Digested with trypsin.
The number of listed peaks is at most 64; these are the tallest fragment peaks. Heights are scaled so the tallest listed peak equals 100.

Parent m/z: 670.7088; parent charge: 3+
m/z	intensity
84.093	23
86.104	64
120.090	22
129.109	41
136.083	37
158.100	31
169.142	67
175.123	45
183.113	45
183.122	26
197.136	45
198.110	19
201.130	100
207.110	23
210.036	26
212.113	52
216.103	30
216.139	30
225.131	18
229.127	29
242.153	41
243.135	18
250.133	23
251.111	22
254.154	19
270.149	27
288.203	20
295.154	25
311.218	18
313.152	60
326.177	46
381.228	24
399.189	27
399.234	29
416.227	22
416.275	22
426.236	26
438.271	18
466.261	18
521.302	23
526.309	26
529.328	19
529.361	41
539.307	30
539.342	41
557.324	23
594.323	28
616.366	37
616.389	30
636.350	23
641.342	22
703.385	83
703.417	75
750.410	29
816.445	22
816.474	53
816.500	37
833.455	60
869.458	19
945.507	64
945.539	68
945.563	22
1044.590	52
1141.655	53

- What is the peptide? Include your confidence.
  1. EVSKLPNTPVELSSIQLR 0.99

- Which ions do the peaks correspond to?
  175.123: y1 | 288.203: y2 | 416.275: y3 | 529.361: y4 | 616.389: y5 | 703.417: y6 | 816.500: y7 | 945.539: y8 | 1044.590: y9 | 1141.655: y10 | 229.127: b2 | 557.324: b5 | 869.458: b8 | 158.100: y1-NH3 | 399.234: y3-NH3 | 426.236: b4-H2O | 539.307: b5-H2O | 636.350: b6-H2O | 750.410: b7-H2O | 201.130: a2 | 313.152: int PNT | 326.177: int PVE

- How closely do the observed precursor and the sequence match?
  The deviation from the calculated m/z of 670.7125 is -5.5 ppm.

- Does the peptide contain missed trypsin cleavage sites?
  After K4; 1 in total.

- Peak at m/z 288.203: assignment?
  That peak, m/z 288.203, is y2: the last 2 residues (LR), charge 1+.